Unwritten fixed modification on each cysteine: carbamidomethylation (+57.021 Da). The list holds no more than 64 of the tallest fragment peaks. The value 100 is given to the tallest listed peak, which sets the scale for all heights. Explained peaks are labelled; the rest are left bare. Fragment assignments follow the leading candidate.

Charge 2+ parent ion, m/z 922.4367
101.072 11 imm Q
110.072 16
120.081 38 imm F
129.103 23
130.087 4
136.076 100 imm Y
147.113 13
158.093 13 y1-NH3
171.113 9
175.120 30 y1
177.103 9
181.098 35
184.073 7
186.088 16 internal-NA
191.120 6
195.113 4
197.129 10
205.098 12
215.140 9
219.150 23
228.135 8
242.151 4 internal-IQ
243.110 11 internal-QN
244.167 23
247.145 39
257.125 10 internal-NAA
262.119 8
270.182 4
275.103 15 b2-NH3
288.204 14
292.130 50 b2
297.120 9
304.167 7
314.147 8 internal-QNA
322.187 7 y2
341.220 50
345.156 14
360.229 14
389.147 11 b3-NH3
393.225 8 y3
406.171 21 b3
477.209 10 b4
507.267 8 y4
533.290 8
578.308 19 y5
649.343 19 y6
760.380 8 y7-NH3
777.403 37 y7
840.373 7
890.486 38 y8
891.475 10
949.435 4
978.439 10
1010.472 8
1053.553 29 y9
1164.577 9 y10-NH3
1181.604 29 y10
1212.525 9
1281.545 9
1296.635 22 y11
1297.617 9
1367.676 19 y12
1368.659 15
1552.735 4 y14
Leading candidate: YQNAADQYIQAANAFR [99%]
Molecular formula: C81H118N24O26; Monoisotopic mass: 1842.8649 Da; Precursor error: -3.3 ppm; Backbone bonds with an ion: 14 of 15; Species: Neurospora crassa; Observed mass: 1842.859 Da; Order not fixed by the main ion series: Y1-Q2

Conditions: Source organism: Neurospora crassa. Conditions of this sample: strain: FGSC 2489; genotype: wild type; medium: Vogel's salts, pre-grown on 2% sucrose; treatment: D-xylose; dose: 2 mM; time: 2 minute. The protease used was trypsin. Tandem mass spectra were obtained on Q Exactive.